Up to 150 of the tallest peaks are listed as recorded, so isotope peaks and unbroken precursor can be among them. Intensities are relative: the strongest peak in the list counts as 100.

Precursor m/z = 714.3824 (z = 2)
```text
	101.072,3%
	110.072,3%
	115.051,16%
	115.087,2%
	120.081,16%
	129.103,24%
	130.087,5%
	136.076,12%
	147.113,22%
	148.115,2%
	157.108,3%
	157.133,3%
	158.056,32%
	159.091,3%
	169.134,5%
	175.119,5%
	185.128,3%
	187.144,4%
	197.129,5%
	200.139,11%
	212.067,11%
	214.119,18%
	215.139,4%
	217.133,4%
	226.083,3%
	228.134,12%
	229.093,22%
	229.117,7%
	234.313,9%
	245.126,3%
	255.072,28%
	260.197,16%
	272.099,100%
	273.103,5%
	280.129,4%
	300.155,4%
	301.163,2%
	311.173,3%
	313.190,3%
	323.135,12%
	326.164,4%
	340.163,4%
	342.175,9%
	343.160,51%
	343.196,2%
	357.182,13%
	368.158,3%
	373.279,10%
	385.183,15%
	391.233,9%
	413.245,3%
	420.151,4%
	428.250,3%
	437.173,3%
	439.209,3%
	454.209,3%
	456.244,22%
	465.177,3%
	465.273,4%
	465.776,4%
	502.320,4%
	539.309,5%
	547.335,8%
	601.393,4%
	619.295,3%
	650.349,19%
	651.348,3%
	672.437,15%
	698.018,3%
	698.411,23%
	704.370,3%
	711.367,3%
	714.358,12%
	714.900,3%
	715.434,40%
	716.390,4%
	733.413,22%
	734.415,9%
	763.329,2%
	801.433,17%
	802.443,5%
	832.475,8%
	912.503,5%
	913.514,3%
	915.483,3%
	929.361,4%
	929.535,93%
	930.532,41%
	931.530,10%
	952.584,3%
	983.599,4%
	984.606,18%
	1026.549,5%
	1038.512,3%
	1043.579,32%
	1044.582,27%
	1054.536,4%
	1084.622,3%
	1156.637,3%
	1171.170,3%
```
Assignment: (+43.01)-NNLNPVWRPFK (confident)
Formula: C66H98N20O16
Calculated monoisotopic mass: 1426.7470 Da
Explained intensity: 54%
Bond coverage: 9 of 10
Source protein: Copine-3 (CPNE3, O75131)
Location: 185-195
Ions assigned: {"120.081": "immonium F", "129.103": "y1-H2O", "130.087": "y1-NH3", "147.113": "y1", "148.115": "y1 13C", "158.056": "b1", "159.091": "immonium W", "169.134": "int(PV-CO)", "197.129": "int(PV)", "200.139": "int(NL-CO)", "217.133": "int(PF-CO)", "228.134": "int(NL)", "245.126": "int(PF)", "255.072": "b2-NH3", "272.099": "b2", "273.103": "b2 13C", "311.173": "int(NPV)", "342.175": "int(NLN)", "368.158": "b3-NH3", "385.183": "b3", "391.233": "y3", "465.273": "y7^2+", "465.776": "y7^2+ 13C", "539.309": "int(PVWR)", "547.335": "y4", "716.390": "y5-NH3", "733.413": "y5", "734.415": "y5 13C", "832.475": "y6", "912.503": "y7-NH3", "913.514": "y7-NH3 13C", "929.535": "y7", "930.532": "y7 13C", "931.530": "y7 13C2", "1026.549": "y8-NH3", "1043.579": "y8", "1044.582": "y8 13C"}

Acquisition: Sampled organism(s): Homo sapiens. Experimental condition: material: lung tissue; clinical group: lung squamous cell carcinoma tumor; method: label-free LC-MS/MS, Q Exactive, basic reversed-phase fractionation; fraction: bRPLC fraction 09. Digested with trypsin. Note that fragmentation was by HCD.